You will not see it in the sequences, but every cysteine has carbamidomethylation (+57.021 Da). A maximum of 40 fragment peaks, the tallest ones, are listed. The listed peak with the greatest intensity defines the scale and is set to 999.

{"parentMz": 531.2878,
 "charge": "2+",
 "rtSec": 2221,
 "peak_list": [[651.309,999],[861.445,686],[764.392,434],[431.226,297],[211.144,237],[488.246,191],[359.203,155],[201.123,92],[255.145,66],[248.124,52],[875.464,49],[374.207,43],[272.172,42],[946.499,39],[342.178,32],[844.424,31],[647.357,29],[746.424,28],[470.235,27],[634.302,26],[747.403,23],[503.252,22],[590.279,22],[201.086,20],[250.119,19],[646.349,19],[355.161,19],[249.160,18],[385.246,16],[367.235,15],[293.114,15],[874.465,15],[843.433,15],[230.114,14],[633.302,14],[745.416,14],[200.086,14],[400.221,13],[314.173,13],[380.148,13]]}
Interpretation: TVPLYESPR [0.99]
Precursor error: +5.4 ppm
Intensity explained: 88%
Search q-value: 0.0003
From protein: DNA damage-binding protein 1 (DDB1, Q16531)
Peaks accounted for:
- b2, 201.123
- PL internal, 211.144
- y2-17, 255.145
- y2, 272.172
- YE internal, 293.114
- y3-17, 342.178
- y3, 359.203
- PLY internal, 374.207
- YES internal, 380.148
- y7^2, 431.226
- y4-18, 470.235
- y4, 488.246
- PLYE internal, 503.252
- PLYES internal, 590.279
- y5-18, 633.302
- y5, 651.309
- y6, 764.392
- y7-18, 843.433
- y7-17, 844.424
- y7, 861.445

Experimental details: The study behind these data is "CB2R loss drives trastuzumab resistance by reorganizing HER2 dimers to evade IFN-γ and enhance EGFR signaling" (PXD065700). Derived from Homo sapiens. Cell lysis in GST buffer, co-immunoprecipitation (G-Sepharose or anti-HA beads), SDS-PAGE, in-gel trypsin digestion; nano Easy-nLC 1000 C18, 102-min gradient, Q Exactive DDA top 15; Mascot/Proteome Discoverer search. Recorded for this sample: strain: HEK293T; material: cells; genotype: wild type. Digested with trypsin. The instrument was Q Exactive, and the fragmentation method was HCD.